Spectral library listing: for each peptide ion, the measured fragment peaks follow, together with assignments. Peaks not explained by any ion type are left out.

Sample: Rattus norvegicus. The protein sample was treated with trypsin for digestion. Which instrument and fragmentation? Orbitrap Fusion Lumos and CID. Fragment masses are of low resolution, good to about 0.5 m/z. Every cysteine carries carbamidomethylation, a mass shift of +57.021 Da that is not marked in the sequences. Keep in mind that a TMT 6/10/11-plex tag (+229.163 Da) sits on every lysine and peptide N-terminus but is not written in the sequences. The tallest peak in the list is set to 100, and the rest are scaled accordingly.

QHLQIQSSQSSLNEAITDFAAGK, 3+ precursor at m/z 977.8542
433.36 21 y2
504.36 24 y3
575.37 42 y4
718.35 16 b4-H2O or b11-H2O++
722.38 19 y5
775.09 26 b12-H2O++ or y13-NH3++
837.42 21 y6
841.08 25 b13++
905.58 53 b14++
932.43 12 b15-NH3++ or b15-H2O++
938.46 58 y7
939.65 13 y7 isotope
941.13 100 b15++
997.69 53 b16++
1039.07 14 b17-H2O++
1048.12 21 b17++
1051.59 25 y8
1105.69 44 b18++
1179.32 70 b19++
1214.79 78 b20++
1250.40 98 b21++
1278.60 14 b22++ or y22-H2O++
Match confidence: confident, 99%

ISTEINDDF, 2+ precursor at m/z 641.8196
281.18 12 y2
510.15 32 y4
531.45 12 b3
623.30 29 y5
632.92 100 parent-H2O++
660.30 37 b4
773.44 74 b5
887.48 20 b6
1002.56 29 b7
1117.56 34 b8
Match confidence: confident, 99%